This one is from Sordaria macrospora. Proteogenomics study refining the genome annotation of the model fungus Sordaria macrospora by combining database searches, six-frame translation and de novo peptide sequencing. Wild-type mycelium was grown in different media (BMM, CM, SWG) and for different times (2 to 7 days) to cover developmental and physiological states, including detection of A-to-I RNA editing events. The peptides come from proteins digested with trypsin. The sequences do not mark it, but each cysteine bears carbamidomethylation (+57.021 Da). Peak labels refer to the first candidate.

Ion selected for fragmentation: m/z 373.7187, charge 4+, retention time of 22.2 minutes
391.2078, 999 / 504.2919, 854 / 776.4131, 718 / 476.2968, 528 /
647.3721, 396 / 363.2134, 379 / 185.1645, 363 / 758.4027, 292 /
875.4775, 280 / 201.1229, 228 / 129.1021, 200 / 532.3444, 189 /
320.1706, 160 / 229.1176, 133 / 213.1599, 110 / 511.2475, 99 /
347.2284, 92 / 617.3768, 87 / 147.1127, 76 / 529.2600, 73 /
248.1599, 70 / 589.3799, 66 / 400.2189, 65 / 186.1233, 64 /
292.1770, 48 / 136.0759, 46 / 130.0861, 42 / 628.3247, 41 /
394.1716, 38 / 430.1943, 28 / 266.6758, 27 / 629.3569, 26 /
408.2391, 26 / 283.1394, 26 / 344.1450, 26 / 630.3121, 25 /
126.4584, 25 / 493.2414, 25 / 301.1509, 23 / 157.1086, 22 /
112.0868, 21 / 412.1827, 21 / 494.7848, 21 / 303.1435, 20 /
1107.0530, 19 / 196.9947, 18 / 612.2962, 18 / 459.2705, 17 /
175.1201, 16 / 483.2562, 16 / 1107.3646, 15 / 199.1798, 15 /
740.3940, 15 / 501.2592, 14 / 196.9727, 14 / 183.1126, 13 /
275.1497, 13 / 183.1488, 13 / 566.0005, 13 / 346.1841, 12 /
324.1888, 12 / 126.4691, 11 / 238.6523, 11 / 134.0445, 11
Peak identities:
147.1127,y_1
248.1599,y_2
347.2284,y_3
532.3444,y_5
266.6758,y_5^2+
647.3721,y_6
324.1888,y_6^2+
776.4131,y_7
875.4775,y_8
494.7848,y_9^2+
320.1706,b_2
391.2078,b_3
504.2919,b_4
617.3768,b_5
129.1021,y_1-H2O
130.0861,y_1-NH3
629.3569,y_6-H2O
758.4027,y_7-H2O
303.1435,b_2-NH3
292.1770,a_2
363.2134,a_3
476.2968,a_4
589.3799,a_5
183.1126,internal VT-H2O
185.1645,internal IV-CO
186.1233,internal GK
201.1229,internal VT
213.1599,internal IV
229.1176,internal VE
301.1509,internal DGK
344.1450,internal VED
400.2189,internal DGKV
430.1943,internal EDGK
112.0868,imm(R-NH3)
136.0759,imm(Y)
Candidate: RYAIIVEDGKVTK
How sure: 99%
Runners-up: none close
Modified residues: none
Formula: C67H114N18O20
Monoisotopic mass: 1490.8457 Da
Mass error: +0.0 ppm
Explained intensity: 91%
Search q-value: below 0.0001
Source protein: Thioredoxin domain-containing protein (SMACR_05911, A0A8S9A200)
Location: 154-166
Organism: Sordaria macrospora
Measured neutral mass: 1490.846 Da
Residues whose order the peaks leave open: R1-Y2, G9-K10